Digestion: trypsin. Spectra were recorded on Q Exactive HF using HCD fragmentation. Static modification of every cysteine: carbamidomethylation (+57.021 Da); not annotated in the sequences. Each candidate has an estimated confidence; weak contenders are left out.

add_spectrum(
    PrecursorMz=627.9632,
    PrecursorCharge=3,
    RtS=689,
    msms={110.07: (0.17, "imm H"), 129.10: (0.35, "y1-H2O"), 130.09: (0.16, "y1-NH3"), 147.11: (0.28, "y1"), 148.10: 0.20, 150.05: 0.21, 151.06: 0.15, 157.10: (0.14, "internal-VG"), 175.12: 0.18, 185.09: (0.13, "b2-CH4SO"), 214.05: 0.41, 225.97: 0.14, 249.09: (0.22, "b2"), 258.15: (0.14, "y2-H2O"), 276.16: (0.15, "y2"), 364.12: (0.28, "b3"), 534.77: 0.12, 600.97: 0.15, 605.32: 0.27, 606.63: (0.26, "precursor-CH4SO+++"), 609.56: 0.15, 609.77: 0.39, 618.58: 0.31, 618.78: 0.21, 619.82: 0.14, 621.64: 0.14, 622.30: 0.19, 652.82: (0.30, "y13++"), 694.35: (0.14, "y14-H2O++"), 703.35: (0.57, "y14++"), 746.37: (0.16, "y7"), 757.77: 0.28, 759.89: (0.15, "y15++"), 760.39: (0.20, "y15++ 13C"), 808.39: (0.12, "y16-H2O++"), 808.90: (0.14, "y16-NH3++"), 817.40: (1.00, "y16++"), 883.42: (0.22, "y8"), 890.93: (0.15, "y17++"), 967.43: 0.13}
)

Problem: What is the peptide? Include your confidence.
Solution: TM[Oxidation]DLTGAVGHHGDNLAEK
Assignment confidence: very strong

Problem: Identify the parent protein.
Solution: Sec1 family domain containing 2 (SCFD2, A0A8D3AT47), residues 267 to 284 (other genes whose proteins hold it: 2).